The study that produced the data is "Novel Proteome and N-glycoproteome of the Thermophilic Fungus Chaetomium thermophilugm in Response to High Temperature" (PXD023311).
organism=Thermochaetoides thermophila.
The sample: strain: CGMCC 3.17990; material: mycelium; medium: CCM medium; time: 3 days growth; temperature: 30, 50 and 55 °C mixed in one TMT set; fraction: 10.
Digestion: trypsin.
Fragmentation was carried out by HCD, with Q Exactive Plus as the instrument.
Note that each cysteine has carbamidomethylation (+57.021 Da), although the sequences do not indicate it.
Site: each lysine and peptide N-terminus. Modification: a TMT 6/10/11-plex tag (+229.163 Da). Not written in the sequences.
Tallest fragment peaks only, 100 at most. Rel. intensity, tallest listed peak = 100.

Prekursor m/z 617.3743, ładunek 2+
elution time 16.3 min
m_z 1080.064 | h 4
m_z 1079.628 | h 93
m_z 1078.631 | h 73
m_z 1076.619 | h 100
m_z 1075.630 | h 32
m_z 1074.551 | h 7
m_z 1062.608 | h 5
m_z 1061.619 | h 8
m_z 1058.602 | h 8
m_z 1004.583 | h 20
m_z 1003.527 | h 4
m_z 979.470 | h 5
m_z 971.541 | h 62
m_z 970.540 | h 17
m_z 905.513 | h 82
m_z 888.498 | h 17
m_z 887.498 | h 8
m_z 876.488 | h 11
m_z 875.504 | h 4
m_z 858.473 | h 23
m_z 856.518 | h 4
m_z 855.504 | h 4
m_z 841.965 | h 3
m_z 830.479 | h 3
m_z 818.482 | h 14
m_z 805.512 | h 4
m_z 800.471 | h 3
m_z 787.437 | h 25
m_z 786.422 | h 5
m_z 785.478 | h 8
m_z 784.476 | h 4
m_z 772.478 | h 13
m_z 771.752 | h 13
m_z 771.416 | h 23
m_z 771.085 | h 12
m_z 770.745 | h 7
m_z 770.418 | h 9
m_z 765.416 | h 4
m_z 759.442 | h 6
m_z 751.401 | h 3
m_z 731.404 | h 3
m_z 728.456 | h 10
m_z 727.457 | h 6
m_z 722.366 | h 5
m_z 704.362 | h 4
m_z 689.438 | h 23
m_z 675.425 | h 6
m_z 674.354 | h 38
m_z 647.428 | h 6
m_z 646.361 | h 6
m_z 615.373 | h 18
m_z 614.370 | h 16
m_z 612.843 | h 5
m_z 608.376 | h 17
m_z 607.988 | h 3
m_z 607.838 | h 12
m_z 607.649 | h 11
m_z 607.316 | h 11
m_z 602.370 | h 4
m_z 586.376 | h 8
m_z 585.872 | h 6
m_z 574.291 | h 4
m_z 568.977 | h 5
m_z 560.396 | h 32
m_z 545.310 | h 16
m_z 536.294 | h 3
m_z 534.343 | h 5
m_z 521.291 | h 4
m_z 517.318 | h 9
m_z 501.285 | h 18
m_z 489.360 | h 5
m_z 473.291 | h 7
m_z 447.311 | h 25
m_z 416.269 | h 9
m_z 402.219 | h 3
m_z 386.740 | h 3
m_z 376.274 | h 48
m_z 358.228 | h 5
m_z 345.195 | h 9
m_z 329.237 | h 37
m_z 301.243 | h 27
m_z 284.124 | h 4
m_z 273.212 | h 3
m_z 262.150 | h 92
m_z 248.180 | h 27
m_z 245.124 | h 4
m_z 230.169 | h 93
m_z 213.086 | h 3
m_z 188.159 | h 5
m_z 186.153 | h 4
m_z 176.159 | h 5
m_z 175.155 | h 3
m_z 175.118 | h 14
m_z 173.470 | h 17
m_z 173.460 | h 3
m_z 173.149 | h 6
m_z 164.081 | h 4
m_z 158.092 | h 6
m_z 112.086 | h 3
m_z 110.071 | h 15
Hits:
1) VSEELAK: 0.99
Mods: only the fixed ones
Elemental formula: C49[13C]8H98N10[15N]2O17
Error: -3.4 ppm
Backbone bonds with an ion: 6 of 6
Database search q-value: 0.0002
Taxon: Chaetomium thermophilum
Precursor neutral mass: 1232.734 Da
Order not shown by the fragments: none
Ions assigned: intact tag at 230.17 | a1 at 301.24 | b1 at 329.24 | y1 at 376.27 | b2 at 416.27 | y2 at 447.31 | a3 at 517.32 | b3 at 545.31 | y3 at 560.40 | a4 at 646.36 | b4 at 674.35 | y4 at 689.44 | a5 at 759.44 | b5 at 787.44 | y5-H2O at 800.47 | y5 at 818.48 | a6 at 830.48 | b6 at 858.47 | y6-H2O at 887.50 | y6 at 905.51
Probably mixed in: QYSNQETPDALK [z=3] - y2 at 489.36 | b2 at 521.29 | y4 at 675.43 | b4 at 722.37 | y5 at 772.48 | b6 at 979.47